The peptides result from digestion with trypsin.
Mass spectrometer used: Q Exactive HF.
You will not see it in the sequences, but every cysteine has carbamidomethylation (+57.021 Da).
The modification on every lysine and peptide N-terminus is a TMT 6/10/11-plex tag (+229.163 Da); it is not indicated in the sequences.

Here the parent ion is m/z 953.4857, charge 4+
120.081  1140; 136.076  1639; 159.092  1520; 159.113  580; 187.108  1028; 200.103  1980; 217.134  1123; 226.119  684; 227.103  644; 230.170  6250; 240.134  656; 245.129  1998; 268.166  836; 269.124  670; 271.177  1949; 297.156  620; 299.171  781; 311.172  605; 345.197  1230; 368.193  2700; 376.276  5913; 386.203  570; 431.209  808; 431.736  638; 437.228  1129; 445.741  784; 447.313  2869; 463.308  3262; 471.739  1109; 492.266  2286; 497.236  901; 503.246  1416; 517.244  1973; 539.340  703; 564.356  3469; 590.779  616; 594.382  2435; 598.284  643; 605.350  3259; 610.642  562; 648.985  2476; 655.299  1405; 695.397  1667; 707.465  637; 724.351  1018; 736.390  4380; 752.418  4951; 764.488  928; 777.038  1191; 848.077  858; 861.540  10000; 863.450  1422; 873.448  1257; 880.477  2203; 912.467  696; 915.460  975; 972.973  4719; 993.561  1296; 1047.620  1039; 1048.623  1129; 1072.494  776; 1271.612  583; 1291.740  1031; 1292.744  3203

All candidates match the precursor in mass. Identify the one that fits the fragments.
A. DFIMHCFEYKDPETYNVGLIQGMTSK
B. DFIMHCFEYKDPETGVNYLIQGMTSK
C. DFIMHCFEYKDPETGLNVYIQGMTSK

B.

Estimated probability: 99%
Peak labels: 230.170: tag ion, 376.276: y1, 752.418: y5, 972.973: b11(2+), 736.390: b4, 564.356: y3, 463.308: y2, 605.350: b3, 648.985: b11(3+), 492.266: b2, 880.477: y6, 517.244: b6(2+), 695.397: y4, 136.076: Imm-Y, 863.450: y6-NH3, 655.299: b8(2+), 993.561: y7, 873.448: b5, 345.197: b1, 777.038: b15(3+), 120.081: Imm-F, 437.228: b5(2+), 724.351: b13(3+), 915.460: b10(2+), 848.077: b17(3+), 299.171: int IQG, 227.103: int PE, 598.284: int PETGVN, 431.736: y6-H2O(2+), 590.779: b7(2+), 1271.612: b17(2+), 610.642: b10(3+)